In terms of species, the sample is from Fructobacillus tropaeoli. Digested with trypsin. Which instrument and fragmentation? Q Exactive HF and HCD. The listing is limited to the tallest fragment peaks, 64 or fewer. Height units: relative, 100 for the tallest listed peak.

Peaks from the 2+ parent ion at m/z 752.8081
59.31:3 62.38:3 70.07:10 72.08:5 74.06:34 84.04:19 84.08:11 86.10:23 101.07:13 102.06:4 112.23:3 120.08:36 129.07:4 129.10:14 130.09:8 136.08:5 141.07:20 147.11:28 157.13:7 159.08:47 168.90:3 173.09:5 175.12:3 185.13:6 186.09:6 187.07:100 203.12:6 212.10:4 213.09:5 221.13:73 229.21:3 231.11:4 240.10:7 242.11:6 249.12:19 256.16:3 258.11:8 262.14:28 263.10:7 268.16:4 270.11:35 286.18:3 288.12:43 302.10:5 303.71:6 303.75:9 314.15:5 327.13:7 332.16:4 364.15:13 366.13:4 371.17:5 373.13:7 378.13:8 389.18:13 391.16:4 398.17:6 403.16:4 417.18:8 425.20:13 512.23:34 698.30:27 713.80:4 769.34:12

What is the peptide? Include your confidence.
GETFDDAAGESYDK
Match probability: 99%
Not ruled out: none found

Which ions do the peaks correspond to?
| m/z | ion |
|---|---|
| 74.06 | immonium T |
| 84.04 | immonium E-H2O |
| 84.08 | immonium K-NH3 |
| 101.07 | internal AG-CO |
| 102.06 | immonium E |
| 120.08 | immonium F |
| 129.07 | internal AG |
| 129.10 | y1-H2O |
| 130.09 | y1-NH3 |
| 136.08 | immonium Y |
| 147.11 | y1 |
| 159.08 | a2 |
| 187.07 | b2 |
| 221.13 | internal TF-CO |
| 231.11 | internal TF-H2O |
| 249.12 | internal TF |
| 258.11 | internal DAA |
| 262.14 | y2 |
| 263.10 | internal FD |
| 270.11 | b3-H2O |
| 288.12 | b3 |
| 302.10 | internal DDA |
| 364.15 | internal TFD |
| 366.13 | internal SYD |
| 373.13 | internal DDAA |
| 378.13 | internal FDD |
| 417.18 | b4-H2O |
| 425.20 | y3 |
| 512.23 | y4 |
| 698.30 | y6 |
| 769.34 | y7 |